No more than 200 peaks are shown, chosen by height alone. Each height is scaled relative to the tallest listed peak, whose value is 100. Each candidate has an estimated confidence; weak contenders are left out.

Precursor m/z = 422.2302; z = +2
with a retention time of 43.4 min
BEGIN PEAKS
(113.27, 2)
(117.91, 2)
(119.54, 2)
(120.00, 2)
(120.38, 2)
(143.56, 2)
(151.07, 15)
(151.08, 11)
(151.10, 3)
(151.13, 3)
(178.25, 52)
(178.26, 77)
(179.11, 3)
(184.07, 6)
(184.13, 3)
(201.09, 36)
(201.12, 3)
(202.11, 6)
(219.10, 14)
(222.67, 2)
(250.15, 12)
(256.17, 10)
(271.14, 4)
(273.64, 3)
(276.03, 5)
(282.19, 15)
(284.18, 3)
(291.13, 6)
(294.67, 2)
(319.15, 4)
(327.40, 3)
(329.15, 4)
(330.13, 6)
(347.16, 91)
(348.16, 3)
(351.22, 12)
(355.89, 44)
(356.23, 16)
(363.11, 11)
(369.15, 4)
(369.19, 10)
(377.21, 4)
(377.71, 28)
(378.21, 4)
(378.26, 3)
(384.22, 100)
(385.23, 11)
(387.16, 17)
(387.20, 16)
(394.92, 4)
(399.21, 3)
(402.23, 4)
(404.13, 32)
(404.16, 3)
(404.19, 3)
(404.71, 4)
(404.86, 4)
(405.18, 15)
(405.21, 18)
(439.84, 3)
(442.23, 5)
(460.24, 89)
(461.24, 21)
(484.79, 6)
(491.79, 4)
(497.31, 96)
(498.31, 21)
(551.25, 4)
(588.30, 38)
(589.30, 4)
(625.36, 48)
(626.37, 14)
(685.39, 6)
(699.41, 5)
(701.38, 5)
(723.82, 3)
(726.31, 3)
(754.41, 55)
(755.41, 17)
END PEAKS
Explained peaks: y2 (219.10), y3 (347.16), y4 (460.24), y6 (588.30), y7 (701.38), b3 (256.17), b5 (384.22), b6 (497.31), b7 (625.36), b8 (754.41), y2-H2O (201.09), y3-H2O (329.15), y3-NH3 (330.13), y4-H2O (442.23), a5 (356.23), y3 M+1 (348.16), b5 M+1 (385.23), y4 M+1 (461.24), b6 M+1 (498.31), y6 M+1 (589.30), b7 M+1 (626.37), b8 M+1 (755.41)
Match: AAIGALQEA
Probability: 98%
PTMs: none
Monoisotopic mass: 842.4498 Da
Bond coverage: 6 of 8
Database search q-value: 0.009
Neutral mass: 842.446 Da
Stretches of unproven order: G4-A5

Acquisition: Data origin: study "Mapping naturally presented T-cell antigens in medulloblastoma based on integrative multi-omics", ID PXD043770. The material is from Homo sapiens. The sample: material: brain tumor tissue; clinical group: medulloblastoma; extract: HLA class I immunoprecipitation (W6/32). Data were acquired on peptides that had not been treated with a protease. Measured on Orbitrap Fusion Lumos (CID).